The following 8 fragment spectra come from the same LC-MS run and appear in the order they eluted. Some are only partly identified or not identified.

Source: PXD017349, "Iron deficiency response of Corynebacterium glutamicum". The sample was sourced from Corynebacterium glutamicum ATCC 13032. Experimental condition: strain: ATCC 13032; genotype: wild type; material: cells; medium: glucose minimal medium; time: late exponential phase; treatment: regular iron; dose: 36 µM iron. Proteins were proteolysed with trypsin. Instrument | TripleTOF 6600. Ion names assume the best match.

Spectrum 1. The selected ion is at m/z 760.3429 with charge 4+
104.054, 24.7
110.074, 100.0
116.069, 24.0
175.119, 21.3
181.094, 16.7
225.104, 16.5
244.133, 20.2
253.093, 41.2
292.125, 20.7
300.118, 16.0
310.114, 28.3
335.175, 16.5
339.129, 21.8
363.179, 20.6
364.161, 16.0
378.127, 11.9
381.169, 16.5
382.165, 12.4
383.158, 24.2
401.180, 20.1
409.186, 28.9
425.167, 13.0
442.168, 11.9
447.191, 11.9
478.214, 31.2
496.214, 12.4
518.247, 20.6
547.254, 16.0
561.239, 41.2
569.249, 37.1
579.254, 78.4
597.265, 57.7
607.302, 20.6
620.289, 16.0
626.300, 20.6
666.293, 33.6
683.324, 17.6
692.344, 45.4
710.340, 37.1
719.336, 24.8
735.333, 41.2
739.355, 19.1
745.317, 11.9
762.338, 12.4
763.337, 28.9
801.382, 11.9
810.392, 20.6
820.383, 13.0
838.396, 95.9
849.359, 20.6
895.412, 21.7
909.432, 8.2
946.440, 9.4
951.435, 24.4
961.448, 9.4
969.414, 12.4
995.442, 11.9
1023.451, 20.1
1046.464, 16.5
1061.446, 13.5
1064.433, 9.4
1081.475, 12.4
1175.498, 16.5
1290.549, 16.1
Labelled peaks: 116.069 = y1 +P, 244.133 = y2 +Q, 253.093 = b2 +HD, 310.114 = b3 +G, 409.186 = b4 +V, 496.214 = b5 +S, 597.265 = b6 +T, 710.340 = b7 +L, 838.396 = b8 +Q, 666.293 = y6-NH3, 561.239 = y10-H2O++, 1290.549 = y12-NH3, 579.254 = b6-H2O, 692.344 = b7-H2O, 820.383 = b8-H2O, 951.435 = b9-H2O, 300.118 = internal-PSD, 363.179 = internal-PQH, 364.161 = internal-PEH, 104.054 = imm. M, 110.074 = imm. H
Interpretation: HDGVSTLQMPSDTPQHPAETPEHSNTQP
Posterior probability: 90%
Chemical formula: C126H192N38O48S
Monoisotopic mass: 3037.3472 Da
Backbone bonds with an ion: 9 of 27
Protein match: Spermidine synthase (Cgl1237, Q8NR27)
Organism: Corynebacterium glutamicum
Order not fixed by the main ion series: H1-D2, M9-T26

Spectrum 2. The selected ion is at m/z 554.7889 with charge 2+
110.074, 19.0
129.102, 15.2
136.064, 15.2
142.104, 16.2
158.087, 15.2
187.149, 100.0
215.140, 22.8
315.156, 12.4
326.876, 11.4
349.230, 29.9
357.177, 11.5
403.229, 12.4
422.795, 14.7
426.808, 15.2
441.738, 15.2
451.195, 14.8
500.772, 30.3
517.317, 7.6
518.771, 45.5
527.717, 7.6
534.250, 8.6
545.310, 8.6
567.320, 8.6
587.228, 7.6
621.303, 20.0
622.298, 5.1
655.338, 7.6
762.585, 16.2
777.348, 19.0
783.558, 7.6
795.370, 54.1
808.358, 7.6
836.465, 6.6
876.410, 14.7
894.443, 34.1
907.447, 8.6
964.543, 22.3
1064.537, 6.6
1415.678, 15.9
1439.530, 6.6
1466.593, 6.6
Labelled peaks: 403.229 = y3 +IDR, 621.303 = y5 +SM, 795.370 = y7 +SS, 894.443 = y8 +V, 215.140 = b2 +TL, 777.348 = y7-H2O
Interpretation: TLVSSSMIDR
Posterior probability: 90%
Chemical formula: C45H81N13O17S
Monoisotopic mass: 1107.5594 Da
Backbone bonds with an ion: 4 of 9
Protein match: Phosphoglucomutase (Cgl2541, Q8NMN0)
Organism: Corynebacterium glutamicum
Order not fixed by the main ion series: T1-L2, S6-M7, I8-R10

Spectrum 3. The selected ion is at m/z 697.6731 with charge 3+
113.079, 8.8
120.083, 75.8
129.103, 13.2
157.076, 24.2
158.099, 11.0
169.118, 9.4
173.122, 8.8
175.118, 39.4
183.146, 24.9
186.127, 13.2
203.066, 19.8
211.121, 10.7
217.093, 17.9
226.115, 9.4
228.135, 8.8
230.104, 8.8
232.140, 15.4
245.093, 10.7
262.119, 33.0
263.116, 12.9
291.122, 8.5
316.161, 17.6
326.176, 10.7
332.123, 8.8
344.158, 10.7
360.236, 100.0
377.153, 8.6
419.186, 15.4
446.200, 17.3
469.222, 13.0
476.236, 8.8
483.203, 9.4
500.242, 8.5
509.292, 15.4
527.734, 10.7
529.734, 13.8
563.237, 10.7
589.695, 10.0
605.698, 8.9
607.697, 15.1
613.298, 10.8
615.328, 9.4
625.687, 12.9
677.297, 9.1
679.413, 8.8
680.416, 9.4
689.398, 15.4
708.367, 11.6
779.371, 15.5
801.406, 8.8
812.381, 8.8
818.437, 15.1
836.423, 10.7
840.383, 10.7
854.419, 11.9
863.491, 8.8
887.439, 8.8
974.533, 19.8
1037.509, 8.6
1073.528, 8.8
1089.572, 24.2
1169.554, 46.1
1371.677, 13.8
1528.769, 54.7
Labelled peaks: 175.118 = y1 +R, 232.140 = y2 +G, 360.236 = y3 +K, 689.398 = y6 +ITD, 818.437 = y7 +E, 974.533 = y8 +R, 1089.572 = y9 +D, 1528.769 = y13, 203.066 = b2 +SD, 563.237 = b5 +FNV, 887.439 = b8 +PLN, 801.406 = y7-NH3, 332.123 = b3-H2O, 120.083 = imm. F
Interpretation: SDFNVPLNDDREITDKGR
Posterior probability: 99%
Chemical formula: C87H139N27O33
Monoisotopic mass: 2090.0029 Da
Backbone bonds with an ion: 10 of 17
Protein match: Phosphoglycerate kinase (pgk, Q01655)
Organism: Corynebacterium glutamicum
Order not fixed by the main ion series: S1-D2, F3-V5, P6-N8, I13-D15

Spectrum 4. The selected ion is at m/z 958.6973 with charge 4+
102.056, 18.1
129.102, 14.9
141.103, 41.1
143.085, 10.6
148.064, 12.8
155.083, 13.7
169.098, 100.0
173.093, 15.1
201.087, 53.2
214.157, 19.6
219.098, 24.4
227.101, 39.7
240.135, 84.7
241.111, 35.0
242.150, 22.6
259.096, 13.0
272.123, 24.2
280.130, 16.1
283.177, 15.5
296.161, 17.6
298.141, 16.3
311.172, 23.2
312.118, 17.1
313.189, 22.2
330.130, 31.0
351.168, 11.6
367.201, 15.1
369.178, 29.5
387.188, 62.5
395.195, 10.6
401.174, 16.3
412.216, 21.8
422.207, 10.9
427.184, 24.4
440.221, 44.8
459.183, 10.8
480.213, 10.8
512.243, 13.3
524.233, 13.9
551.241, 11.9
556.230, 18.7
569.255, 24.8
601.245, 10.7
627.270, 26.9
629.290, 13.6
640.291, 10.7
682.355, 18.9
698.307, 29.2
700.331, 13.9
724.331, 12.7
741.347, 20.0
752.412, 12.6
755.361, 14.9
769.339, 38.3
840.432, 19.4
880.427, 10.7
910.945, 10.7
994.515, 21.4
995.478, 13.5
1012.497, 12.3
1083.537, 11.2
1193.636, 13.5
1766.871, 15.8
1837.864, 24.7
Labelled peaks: 219.098 = y2 +AE, 387.188 = y4 +PA, 242.150 = b2 +QL, 313.189 = b3 +A, 1012.497 = b11, 1083.537 = b12 +A, 1766.871 = b18, 1837.864 = b19 +A, 201.087 = y2-H2O, 272.123 = y3-H2O, 369.178 = y4-H2O, 440.221 = y5-H2O, 569.255 = y6-H2O, 698.307 = y7-H2O, 769.339 = y8-H2O, 296.161 = b3-NH3, 367.201 = b4-NH3, 283.177 = b6-H2O++, 412.216 = b9-NH3++, 994.515 = b11-H2O, 995.478 = b11-NH3, 1193.636 = b13-H2O, 910.945 = b19-NH3++, 214.157 = a2, 141.103 = internal-AP-CO, 169.098 = internal-AP, 227.101 = internal-PE, 240.135 = internal-APA, 280.130 = internal-PEA-H2O, 298.141 = internal-PEA, 311.172 = internal-APAA, 312.118 = internal-EAE-H2O, 330.130 = internal-EAE, 427.184 = internal-PEAE, 102.056 = imm. E
Interpretation: QLAAAKDAAGDAKPEAEEAPAAAEAEEAPAAEAEEAPAAE
Posterior probability: 60%
Close rivals: another sequence or form (prob. 40%)

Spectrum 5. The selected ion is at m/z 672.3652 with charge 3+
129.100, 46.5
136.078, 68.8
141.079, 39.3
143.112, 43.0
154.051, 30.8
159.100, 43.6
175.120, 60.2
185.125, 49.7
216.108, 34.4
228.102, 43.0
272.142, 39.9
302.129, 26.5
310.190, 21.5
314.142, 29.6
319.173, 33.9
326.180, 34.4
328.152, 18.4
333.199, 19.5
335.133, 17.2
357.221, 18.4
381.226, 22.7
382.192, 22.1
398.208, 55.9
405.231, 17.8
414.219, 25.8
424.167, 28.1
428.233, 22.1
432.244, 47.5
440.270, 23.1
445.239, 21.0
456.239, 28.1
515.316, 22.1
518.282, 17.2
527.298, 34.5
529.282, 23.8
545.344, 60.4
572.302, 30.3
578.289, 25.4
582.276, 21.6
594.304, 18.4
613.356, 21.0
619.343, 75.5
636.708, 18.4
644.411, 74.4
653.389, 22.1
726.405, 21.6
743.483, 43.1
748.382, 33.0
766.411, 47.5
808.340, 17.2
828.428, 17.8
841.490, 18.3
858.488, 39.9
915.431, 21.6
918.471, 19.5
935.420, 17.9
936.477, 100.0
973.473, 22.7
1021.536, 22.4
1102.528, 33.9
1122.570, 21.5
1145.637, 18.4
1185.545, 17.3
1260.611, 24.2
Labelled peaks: 175.120 = y1 +R, 319.173 = y3 +SG, 545.344 = y5 +IL, 644.411 = y6 +V, 743.483 = y7 +V, 1145.637 = y11, 841.490 = y8-NH3, 529.282 = y10-NH3++
Interpretation: AVKDLSQQADTDVVILSGR
Posterior probability: 90%
Chemical formula: C85H147N25O31
Monoisotopic mass: 2014.0695 Da
Backbone bonds with an ion: 6 of 18
Protein match: Trehalose 6-phosphate phosphatase (Cgl2626, Q8NMF1)
Organism: Corynebacterium glutamicum
Order not fixed by the main ion series: A1-Q8, A9-D12, S17-G18

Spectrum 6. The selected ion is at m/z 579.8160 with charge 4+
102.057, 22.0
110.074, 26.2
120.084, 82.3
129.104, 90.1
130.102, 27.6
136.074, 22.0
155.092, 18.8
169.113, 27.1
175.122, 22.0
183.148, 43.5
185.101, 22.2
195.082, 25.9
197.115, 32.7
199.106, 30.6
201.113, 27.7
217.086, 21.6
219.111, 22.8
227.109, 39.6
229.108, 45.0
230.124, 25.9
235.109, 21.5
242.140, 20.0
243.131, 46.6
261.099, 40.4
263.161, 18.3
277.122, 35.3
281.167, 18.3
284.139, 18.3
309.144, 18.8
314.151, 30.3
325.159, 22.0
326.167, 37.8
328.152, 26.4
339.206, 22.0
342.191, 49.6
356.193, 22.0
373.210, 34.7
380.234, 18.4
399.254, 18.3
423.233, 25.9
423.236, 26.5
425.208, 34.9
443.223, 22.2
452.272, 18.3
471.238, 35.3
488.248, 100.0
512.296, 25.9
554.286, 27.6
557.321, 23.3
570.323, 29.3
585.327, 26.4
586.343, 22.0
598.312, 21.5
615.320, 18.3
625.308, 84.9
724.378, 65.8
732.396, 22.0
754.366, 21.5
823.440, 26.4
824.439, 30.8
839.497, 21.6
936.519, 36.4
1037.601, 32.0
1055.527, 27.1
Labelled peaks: 175.122 = y1 +R, 488.248 = y4 +PSE, 625.308 = y5 +H, 724.378 = y6 +V, 823.440 = y7 +V, 936.519 = y8 +I, 839.497 = b8, 452.272 = b4-H2O, 102.057 = imm. E, 110.074 = imm. H
Interpretation: IKPMLGAQVDPETIVVHPSER
Posterior probability: 90%
Chemical formula: C102H170N28O31S
Monoisotopic mass: 2315.2308 Da
Backbone bonds with an ion: 7 of 20
Protein match: DNA 3'-5' helicase (Cgl0816, Q8NS63)
Organism: Corynebacterium glutamicum
Order not fixed by the main ion series: I1-Q8, V9-T13, P18-E20

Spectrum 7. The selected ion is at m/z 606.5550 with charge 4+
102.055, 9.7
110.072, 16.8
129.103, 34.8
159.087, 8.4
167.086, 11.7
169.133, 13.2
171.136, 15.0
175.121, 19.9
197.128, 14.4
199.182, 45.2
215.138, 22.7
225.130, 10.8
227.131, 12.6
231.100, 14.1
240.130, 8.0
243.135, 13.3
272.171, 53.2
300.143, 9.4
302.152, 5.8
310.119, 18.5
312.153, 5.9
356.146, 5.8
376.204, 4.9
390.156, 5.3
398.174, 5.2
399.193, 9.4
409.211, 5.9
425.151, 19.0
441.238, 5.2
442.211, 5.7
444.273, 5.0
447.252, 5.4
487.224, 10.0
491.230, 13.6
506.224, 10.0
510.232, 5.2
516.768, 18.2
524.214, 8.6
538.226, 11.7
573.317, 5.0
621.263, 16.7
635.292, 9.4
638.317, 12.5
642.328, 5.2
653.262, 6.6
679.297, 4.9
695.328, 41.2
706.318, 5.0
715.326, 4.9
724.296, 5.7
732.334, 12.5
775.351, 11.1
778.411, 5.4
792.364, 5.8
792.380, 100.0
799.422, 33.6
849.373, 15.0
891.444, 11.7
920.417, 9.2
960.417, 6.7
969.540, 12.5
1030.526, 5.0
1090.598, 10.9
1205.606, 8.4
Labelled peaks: 175.121 = y1 +R, 491.230 = y4 +GQM, 638.317 = y5 +F, 695.328 = y6 +G, 792.380 = y7 +P, 891.444 = y8 +V, 1090.598 = y10 +AK, 1205.606 = y11 +D, 775.351 = y7-NH3, 778.411 = b7-H2O, 199.182 = a2, 302.152 = internal-PGF, 312.153 = internal-PVD, 356.146 = internal-EEP, 621.263 = internal-PVDGHD, 102.055 = imm. E, 110.072 = imm. H
Interpretation: LLEEPVDGHDIDAKVPGFGQMR
Posterior probability: 90%
Chemical formula: C106H167N29O34S
Monoisotopic mass: 2422.1951 Da
Backbone bonds with an ion: 8 of 21
Protein match: Uncharacterized Zn-ribbon-containing protein involved in phosphonate metabolism (Cgl1063, Q8NRI5)
Organism: Corynebacterium glutamicum
Order not fixed by the main ion series: L1-I11, A13-K14, G19-M21

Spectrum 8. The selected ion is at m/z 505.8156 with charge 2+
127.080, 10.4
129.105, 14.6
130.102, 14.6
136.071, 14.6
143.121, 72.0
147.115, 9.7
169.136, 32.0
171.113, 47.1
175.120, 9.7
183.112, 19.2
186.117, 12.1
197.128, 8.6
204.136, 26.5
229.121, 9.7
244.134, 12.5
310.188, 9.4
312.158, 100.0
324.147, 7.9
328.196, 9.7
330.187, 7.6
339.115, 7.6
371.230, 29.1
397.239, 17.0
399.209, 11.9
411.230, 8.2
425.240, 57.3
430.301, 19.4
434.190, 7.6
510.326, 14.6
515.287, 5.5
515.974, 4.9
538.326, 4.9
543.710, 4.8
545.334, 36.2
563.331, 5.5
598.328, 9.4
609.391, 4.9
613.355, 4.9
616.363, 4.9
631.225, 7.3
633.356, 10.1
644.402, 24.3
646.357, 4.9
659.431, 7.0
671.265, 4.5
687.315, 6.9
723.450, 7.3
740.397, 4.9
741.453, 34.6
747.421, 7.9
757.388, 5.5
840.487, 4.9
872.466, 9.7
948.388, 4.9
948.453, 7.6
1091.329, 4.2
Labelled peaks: 147.115 = y1 +K, 204.136 = y2 +G, 430.301 = y4 +LL, 545.334 = y5 +D, 644.402 = y6 +V, 741.453 = y7 +P, 371.230 = y7++, 171.113 = b2 +AV, 129.105 = y1-H2O, 723.450 = y7-H2O, 312.158 = internal-PVD, 425.240 = internal-PVDL, 538.326 = internal-PVDLL
Interpretation: AVVPVDLLGK
Posterior probability: 99%
Chemical formula: C47H83N11O13
Monoisotopic mass: 1009.6172 Da
Backbone bonds with an ion: 7 of 9
Protein match: Predicted pyridoxal phosphate-dependent enzyme apparently involved in regulation of cell wall biogenesis (Cgl0348, Q8NTF9)
Organism: Corynebacterium glutamicum
Order not fixed by the main ion series: A1-V2